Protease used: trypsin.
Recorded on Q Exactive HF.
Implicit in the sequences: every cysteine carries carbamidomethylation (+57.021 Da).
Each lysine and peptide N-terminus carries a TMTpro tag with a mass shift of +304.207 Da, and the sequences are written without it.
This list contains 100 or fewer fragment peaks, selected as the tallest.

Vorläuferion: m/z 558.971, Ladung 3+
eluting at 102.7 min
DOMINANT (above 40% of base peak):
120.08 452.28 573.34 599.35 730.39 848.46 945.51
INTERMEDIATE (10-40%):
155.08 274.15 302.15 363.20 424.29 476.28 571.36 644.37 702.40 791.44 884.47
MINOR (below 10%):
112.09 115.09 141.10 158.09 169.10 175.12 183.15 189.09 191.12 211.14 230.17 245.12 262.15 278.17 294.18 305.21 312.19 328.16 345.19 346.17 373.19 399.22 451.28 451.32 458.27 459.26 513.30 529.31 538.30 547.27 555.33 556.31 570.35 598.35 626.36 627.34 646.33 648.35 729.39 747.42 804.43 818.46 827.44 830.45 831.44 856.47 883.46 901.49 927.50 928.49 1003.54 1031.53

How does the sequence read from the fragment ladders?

The uncharged mass of the precursor at m/z 558.971 (3+) is 1673.891 Da.

y series, read from the C-terminus, beginning at water plus a proton (19.018):
y1 175.12: +156.10 = R
y2 262.15: +87.03 = S
y3 363.20: +101.05 = T
y4 476.28: +113.08 = L/I
y5 573.34: +97.06 = P
y6 644.37: +71.03 = A
y7 791.44: +147.07 = F
y8 848.46: +57.02 = G
y9 945.51: +97.05 = P
Intact peptide (MH+) less the final y ion: 729.39 = a gap, left open

b ions read from the N-terminal end; the starting point is a proton (1.007):
b1 452.28: +451.27 = F with the terminal +304.21
b2 599.35: +147.07 = F
b3 730.39: +131.04 = M
b4 827.44: +97.05 = P
b5 884.47: +57.03 = G
b6 1031.53: +147.06 = F

The matched peptide is FFMPGFAPLTSR, calculated mass 1673.892 Da. Telling L from I takes more than these masses.

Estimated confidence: 99%
What each peak is: 573.34 is y5, 599.35 is b2, 945.51 is y9, 120.08 is immonium F, 730.39 is b3, 452.28 is b1, 848.46 is y8, 644.37 is y6, 884.47 is b5, 155.08 is int. PG, 791.44 is y7, 571.36 is a2, 302.15 is int. PGF, 702.40 is a3, 476.28 is y4, 424.29 is a1, 363.20 is y3, 556.31 is y5-NH3, 175.12 is y1, 183.15 is int. PL-CO, 373.19 is int. PGFA, 345.19 is y3-H2O, 211.14 is int. PL, 346.17 is y3-NH3, 305.21 is intact tag, 312.19 is int. PLT, 555.33 is y5-H2O, 928.49 is y9-NH3, 262.15 is y2, 158.09 is y1-NH3, 1003.54 is a6, 1031.53 is b6, 245.12 is y2-NH3, 627.34 is y6-NH3, 169.10 is int. AP, 927.50 is y9-H2O, 141.10 is int. AP-CO, 856.47 is a5, 189.09 is int. TS, 626.36 is y6-H2O, 458.27 is y4-H2O, 294.18 is int. PLT-H2O, 399.22 is int. PLTS, 831.44 is y8-NH3, 278.17 is y5-H2O++, 830.45 is y8-H2O, 459.26 is y4-NH3, 112.09 is immonium R-NH3, 827.44 is b4